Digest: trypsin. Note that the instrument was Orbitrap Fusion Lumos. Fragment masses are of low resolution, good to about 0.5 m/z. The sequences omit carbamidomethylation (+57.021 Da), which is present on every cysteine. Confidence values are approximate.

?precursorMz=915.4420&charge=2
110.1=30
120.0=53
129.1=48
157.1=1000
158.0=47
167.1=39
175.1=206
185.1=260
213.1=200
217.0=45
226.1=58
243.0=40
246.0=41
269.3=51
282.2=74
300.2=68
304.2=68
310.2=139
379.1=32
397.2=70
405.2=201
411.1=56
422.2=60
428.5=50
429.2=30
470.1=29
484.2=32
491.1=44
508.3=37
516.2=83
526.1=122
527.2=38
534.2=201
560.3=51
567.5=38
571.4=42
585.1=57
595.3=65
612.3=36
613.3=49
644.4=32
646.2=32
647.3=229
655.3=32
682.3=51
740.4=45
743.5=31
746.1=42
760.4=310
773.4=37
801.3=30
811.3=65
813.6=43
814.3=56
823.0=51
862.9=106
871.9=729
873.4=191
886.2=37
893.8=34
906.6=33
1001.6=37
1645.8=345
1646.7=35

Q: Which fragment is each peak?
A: 157.1 (a2) | 871.9 (y15^2) | 1645.8 (y14) | 760.4 (y6) | 185.1 (b2) | 647.3 (y5) | 175.1 (y1) | 534.2 (y4) | 405.2 (y3) | 873.4 (y7) | 862.9 (y15-H2O^2) | 516.2 (y4-H2O) | 282.2 (b3) | 397.2 (b4) | 304.2 (y2) | 595.3 (b6-H2O) | 811.3 (b8-H2O) | 682.3 (b7-H2O) | 613.3 (b6) | 167.1 (b2-H2O) | 1001.6 (y8) | 1646.7 (y14 isotope) | 906.6 (p-H2O^2) | 379.1 (b4-H2O) | 484.2 (b5) | 801.3 (a8)

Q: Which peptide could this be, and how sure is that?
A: SPPDSESEQLLLETER [secure]